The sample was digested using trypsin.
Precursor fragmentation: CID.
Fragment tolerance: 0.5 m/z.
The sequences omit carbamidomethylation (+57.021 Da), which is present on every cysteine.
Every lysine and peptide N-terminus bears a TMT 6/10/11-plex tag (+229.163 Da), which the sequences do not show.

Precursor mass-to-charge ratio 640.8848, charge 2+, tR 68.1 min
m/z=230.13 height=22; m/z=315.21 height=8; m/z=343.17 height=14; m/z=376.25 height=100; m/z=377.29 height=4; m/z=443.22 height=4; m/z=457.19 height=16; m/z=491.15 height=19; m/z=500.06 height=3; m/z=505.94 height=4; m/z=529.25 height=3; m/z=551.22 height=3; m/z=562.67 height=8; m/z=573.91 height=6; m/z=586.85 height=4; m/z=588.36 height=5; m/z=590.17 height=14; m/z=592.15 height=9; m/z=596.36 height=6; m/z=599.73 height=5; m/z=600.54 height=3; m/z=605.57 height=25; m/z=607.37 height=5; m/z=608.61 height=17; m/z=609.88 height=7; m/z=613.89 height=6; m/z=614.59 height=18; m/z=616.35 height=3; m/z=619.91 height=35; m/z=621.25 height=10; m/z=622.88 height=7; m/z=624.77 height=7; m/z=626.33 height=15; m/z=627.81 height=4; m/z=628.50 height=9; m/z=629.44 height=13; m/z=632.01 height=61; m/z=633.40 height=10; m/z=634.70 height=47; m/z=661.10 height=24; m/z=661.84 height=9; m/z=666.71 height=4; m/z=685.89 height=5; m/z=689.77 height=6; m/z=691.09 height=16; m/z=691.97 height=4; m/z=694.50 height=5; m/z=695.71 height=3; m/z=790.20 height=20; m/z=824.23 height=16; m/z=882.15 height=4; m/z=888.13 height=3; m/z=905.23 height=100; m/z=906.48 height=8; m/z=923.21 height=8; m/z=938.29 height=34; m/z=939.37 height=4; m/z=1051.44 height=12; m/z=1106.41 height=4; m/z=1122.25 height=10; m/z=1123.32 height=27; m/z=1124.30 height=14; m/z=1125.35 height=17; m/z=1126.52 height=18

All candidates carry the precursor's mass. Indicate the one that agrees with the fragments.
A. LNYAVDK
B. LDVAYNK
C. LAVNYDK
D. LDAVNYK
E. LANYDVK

A

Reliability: 0.99
Peak labels: y1 376.25, y2 491.15, y3 590.17, y4 661.10, y5 824.23, y6 938.29, b1 343.17, b2 457.19, b3 619.91, b4 691.09, b5 790.20, b6 905.23, b6-NH3 888.13, a1 315.21, a3 592.15, p-H2O^2 632.01, y1+i 377.29, b4+i 691.97, y6+i 939.37